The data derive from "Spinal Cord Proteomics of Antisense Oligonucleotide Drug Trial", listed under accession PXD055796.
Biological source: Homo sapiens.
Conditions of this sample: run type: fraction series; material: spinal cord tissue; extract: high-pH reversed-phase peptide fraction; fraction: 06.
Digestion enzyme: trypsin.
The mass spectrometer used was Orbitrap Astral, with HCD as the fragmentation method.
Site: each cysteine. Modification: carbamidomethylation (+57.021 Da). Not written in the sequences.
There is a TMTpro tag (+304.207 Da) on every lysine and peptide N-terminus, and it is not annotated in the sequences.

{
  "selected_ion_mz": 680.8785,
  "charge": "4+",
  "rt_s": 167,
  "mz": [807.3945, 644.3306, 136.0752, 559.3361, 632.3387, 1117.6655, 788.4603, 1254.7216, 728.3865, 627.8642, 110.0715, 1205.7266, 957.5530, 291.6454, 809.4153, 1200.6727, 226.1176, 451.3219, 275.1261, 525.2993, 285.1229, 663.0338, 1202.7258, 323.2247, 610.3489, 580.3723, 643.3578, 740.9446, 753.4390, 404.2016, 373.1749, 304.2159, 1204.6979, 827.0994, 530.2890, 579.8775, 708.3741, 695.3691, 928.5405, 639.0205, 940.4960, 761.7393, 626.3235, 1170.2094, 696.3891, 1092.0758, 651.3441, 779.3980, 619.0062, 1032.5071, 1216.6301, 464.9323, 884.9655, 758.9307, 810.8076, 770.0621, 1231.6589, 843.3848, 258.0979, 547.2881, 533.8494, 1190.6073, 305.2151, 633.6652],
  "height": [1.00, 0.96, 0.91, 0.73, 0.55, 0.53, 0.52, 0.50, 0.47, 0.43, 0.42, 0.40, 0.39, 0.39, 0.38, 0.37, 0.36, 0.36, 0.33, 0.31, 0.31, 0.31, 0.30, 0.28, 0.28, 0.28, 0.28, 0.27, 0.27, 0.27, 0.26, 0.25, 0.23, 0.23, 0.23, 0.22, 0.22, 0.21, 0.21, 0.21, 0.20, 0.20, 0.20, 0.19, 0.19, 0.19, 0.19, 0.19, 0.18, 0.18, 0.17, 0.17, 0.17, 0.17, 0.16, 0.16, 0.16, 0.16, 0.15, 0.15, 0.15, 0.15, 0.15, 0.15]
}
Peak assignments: y2^2+ 304.22, y7 1117.67, y7^2+ 559.34, y8 1254.72, y8^2+ 627.86, y9^2+ 696.39, y11^2+ 788.46, y15^2+ 957.55, b2 530.29, b3 644.33, b4 807.39, b7 1032.51, b9 1216.63, b3-H2O 626.32, a4 779.40, int(PGA) 226.12, immonium H 110.07, immonium Y 136.08, intact tag 305.22
Best candidate: D(-h2o)QNYPGAIAIHHPNVAEKR, probability 90%
Modifications: dehydration on D1; Elemental formula: C109[13C]14H192N32[15N]4O33; Intensity explained: 42%; Cleavages seen: 10 of 18; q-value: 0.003; Protein: Protease 1 (P15636); Protein positions: 343-361; Neutral mass: 2719.485 Da